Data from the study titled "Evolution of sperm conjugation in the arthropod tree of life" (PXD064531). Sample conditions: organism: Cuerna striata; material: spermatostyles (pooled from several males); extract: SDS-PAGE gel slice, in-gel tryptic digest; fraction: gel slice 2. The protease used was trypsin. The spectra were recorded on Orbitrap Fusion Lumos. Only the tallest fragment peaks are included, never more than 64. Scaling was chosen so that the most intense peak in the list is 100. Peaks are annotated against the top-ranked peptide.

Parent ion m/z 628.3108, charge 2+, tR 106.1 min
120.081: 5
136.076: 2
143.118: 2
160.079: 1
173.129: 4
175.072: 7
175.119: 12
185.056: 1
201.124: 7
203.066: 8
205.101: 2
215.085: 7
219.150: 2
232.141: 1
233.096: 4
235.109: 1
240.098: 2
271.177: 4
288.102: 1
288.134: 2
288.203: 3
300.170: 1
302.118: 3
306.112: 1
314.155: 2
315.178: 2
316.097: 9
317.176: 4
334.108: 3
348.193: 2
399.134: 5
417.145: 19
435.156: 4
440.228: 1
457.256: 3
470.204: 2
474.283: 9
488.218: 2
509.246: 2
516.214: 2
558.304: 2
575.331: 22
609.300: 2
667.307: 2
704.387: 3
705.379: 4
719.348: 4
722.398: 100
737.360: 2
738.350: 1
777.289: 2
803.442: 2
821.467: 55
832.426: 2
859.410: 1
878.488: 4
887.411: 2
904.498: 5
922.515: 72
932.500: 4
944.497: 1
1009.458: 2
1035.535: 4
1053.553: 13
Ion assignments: {"175.119": "y1 +R", "288.203": "y2 +L", "474.283": "y3 +W", "575.331": "y4 +T", "722.398": "y5 +F", "821.467": "y6 +V", "922.515": "y7 +T", "1053.553": "y8 +M", "203.066": "b2 +DS", "334.108": "b3 +M", "435.156": "b4 +T", "271.177": "y2-NH3", "457.256": "y3-NH3", "558.304": "y4-NH3", "704.387": "y5-H2O", "705.379": "y5-NH3", "904.498": "y7-H2O", "185.056": "b2-H2O", "316.097": "b3-H2O", "417.145": "b4-H2O", "516.214": "b5-H2O", "175.072": "a2", "306.112": "a3", "173.129": "int(TV-CO)", "201.124": "int(TV)", "205.101": "int(MT-CO)", "215.085": "int(MT-H2O)", "233.096": "int(MT)", "288.134": "int(TW)", "300.170": "int(WL)", "348.193": "int(TVF)", "120.081": "imm(F)"}
Proposed sequence: DSMTVFTWLR, very high, 99%
Backbone bonds with an ion: 8 of 9
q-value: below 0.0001
Neutral mass: 1254.607 Da
Order taken from the database: D1-S2